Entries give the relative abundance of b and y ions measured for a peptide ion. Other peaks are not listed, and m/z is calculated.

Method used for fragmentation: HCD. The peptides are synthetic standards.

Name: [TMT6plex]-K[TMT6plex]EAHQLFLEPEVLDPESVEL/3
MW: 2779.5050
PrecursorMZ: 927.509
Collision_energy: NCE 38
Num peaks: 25
132.102 5 y1
261.145 3 y2
358.739 2 b2 2+
394.258 3 b3 2+
462.787 23 b4 2+
526.816 81 b5 2+
583.358 84 b6 2+
587.428 5 b1
656.893 88 b7 2+
673.340 4 y6
713.435 50 b8 2+
716.471 6 b2
777.956 100 b9 2+
787.508 5 b3
826.482 4 b10 2+
891.004 24 b11 2+
924.567 8 b4
940.538 7 b12 2+
997.080 2 b13 2+
1052.625 6 b5
1054.593 10 b14 2+
1165.709 5 b6
1312.778 5 b7
1425.862 3 b8
1554.904 5 b9

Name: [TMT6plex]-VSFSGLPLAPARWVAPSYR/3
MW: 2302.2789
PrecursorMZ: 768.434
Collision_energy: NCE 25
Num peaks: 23
175.119 58 y1
329.239 55 b1
416.271 16 b2
522.267 9 y4
563.339 17 b3
593.304 41 y5
601.825 9 y10 2+
692.373 10 y6
707.393 19 b5
713.424 28 b12 2+
742.412 65 y13 2+
820.477 64 b6
827.465 28 y15 2+
855.998 26 b14 2+
870.981 32 y16 2+
878.452 28 y7
891.517 46 b15 2+
944.515 23 y17 2+
983.559 13 b17 2+
988.031 100 y18 2+
1030.613 17 b8
1065.091 45 b18 2+
1101.651 23 b9

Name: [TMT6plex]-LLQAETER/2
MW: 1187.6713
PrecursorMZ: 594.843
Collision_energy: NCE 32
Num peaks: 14
175.119 100 y1
304.162 6 y2
343.254 59 b1
405.209 54 y3
456.338 32 b2
534.252 5 y4
584.397 49 b3
605.289 17 y5
655.434 37 b4
733.348 27 y6
784.477 87 b5
846.432 77 y7
885.524 27 b6
1014.567 55 b7

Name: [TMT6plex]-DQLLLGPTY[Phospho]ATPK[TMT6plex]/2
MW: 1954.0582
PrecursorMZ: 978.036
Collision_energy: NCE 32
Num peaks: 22
345.197 24 b1
376.276 12 y1
473.256 27 b2
473.328 100 y2
543.775 1 y7 2+
572.286 2 y8 2+
574.376 15 y3
586.340 44 b3
645.413 9 y4
699.424 70 b4
812.508 66 b5
869.529 29 b6
888.443 4 y5
989.491 2 y6
1067.630 3 b8
1086.543 16 y7
1143.565 37 y8
1256.649 14 y9
1310.660 1 b9
1369.733 6 y10
1381.697 3 b10
1482.744 5 b11

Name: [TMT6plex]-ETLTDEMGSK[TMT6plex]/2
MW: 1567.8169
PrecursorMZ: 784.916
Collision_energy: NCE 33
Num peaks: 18
359.213 69 b1
376.276 37 y1
460.260 57 b2
463.308 19 y2
520.329 48 y3
573.345 43 b3
651.370 44 y4
674.392 20 b4
780.412 78 y5
789.419 100 b5
895.439 31 y6
918.462 41 b6
996.487 45 y7
1049.502 20 b7
1106.524 8 b8
1109.571 17 y8
1193.556 9 b9
1210.619 27 y9

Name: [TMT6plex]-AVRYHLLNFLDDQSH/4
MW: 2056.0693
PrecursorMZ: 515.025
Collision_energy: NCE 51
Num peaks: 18
156.077 100 y1
243.109 18 y2
278.692 13 b3 2+
301.207 11 b1
360.224 3 b4 2+
371.167 1 y3
400.276 6 b2
428.753 43 b5 2+
485.295 15 b6 2+
486.194 2 y4
486.292 4 b10 3+
541.837 6 b7 2+
556.377 1 b3
598.859 14 b8 2+
601.221 3 y5
672.393 1 b9 2+
719.440 4 b4
856.499 3 b5

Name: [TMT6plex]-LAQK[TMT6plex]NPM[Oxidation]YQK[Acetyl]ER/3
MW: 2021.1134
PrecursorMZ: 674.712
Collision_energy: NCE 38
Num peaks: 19
175.119 62 y1
304.162 8 y2
343.254 43 b1
414.291 25 b2
450.308 29 b4 2+
474.267 10 y3
507.329 100 b5 2+
542.350 26 b3
555.855 11 b6 2+
602.326 13 y4
629.373 12 b7 2+
710.905 4 b8 2+
765.389 21 y5
774.934 5 b9 2+
840.440 6 y11 2+
859.987 4 b10 2+
924.508 6 b11 2+
1009.477 8 y7
1013.651 8 b5

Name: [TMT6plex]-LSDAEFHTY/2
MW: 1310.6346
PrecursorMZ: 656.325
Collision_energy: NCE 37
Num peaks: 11
182.081 4 y1
283.129 4 y2
343.254 10 b1
420.188 3 y3
430.286 4 b2
515.264 2 b7 2+
545.313 40 b3
565.788 4 b8 2+
616.350 26 b4
745.393 100 b5
892.461 37 b6

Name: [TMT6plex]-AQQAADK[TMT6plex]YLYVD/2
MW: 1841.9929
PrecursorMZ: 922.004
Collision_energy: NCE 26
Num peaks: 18
301.207 8 b1
396.177 1 y3
429.266 8 b2
557.324 7 b3
586.345 8 b7 2+
628.362 6 b4
667.877 25 b8 2+
699.399 5 b5
724.419 57 b9 2+
805.951 85 b10 2+
814.426 37 b6
855.485 100 b11 2+
1029.582 27 y6
1144.609 4 y7
1215.646 4 y8
1286.683 5 y9
1414.742 5 y10
1542.800 3 y11